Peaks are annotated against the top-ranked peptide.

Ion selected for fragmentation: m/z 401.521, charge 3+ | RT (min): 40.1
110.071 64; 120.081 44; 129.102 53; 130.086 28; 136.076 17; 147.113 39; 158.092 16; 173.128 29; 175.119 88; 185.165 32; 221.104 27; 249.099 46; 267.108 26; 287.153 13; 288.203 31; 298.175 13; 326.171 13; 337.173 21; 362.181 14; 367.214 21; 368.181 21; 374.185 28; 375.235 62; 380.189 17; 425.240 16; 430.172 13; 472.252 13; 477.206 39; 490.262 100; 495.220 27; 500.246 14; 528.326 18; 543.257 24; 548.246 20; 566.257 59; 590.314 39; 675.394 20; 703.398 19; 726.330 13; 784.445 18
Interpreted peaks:
ion	m/z
y1 +R	175.119
y2 +L	288.203
y3 +S	375.235
y4 +D	490.262
b2 +EH	267.108
b3 +L	380.189
b4 +D	495.220
b5 +A	566.257
y1-NH3	158.092
y4-H2O	472.252
b2-H2O	249.099
b3-H2O	362.181
b4-H2O	477.206
b5-H2O	548.246
imm. H	110.071
Putative peptide: EHLDAM(+15.99)DSLR
Posterior probability: 99%
Modified residues: oxidation on M6
Formula: C48H79N15O19S
Intensity explained: 51%
Bonds covered: 8 of 9
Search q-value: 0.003
Measured neutral mass: 1201.541 Da
Order taken from the database: E1-H2

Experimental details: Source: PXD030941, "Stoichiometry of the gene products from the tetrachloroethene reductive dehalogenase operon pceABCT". This one is from Dehalobacter restrictus. Enzyme used for proteolysis: trypsin. MS/MS on Orbitrap Exploris 480, fragmentation by HCD.